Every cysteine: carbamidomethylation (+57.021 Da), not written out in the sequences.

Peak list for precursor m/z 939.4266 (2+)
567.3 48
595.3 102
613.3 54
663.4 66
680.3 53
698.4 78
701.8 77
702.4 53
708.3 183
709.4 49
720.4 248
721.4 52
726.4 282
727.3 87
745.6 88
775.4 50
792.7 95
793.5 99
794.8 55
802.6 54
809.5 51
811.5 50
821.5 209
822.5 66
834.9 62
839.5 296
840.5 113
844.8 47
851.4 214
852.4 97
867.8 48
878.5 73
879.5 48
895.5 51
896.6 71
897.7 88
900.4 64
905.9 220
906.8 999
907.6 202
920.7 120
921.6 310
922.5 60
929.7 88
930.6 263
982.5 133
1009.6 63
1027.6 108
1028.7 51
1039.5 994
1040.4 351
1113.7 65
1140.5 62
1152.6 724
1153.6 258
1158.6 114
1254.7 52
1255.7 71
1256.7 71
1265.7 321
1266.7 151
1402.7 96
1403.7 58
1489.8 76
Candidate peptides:
1) ECVSHLIGMMGGSCALR (0.99)
Chemical formula: C75H128N24O24S4 | Precursor mass error: -1.6 ppm | Intensity explained: 65% | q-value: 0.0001 | Protein: malate dehydrogenase (NADP(+)) (NADP-mdh, Q9FNS5) | Protein positions: 388-404 | Observed mass: 1876.839 Da
Fragment ions:
- 595.3: b5-H2O
- 613.3: b5
- 663.4: y6
- 698.4: a6
- 708.3: b6-H2O
- 720.4: y7
- 721.4: y7 isotope
- 726.4: b6
- 727.3: b6 isotope
- 745.6: y14++
- 811.5: a7
- 821.5: b7-H2O
- 839.5: b7
- 840.5: b7 isotope
- 851.4: y8
- 852.4: y8 isotope
- 878.5: b8-H2O
- 879.5: b8-H2O isotope
- 896.6: b8
- 930.6: p-H2O++
- 982.5: y9
- 1009.6: b9-H2O
- 1027.6: b9
- 1028.7: b9 isotope
- 1039.5: y10
- 1040.4: y10 isotope
- 1140.5: b10-H2O
- 1152.6: y11
- 1153.6: y11 isotope
- 1158.6: b10
- 1254.7: b12-H2O
- 1265.7: y12
- 1266.7: y12 isotope
- 1402.7: y13
- 1403.7: y13 isotope
- 1489.8: y14

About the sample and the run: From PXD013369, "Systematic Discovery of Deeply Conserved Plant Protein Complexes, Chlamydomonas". Sample species: Chlamydomonas reinhardtii. Conditions of this sample: run type: fraction series; material: whole cells; fraction: 50. The sample was digested using trypsin. Fragmentation = CID. Fragment m/z values are accurate only to about 0.5.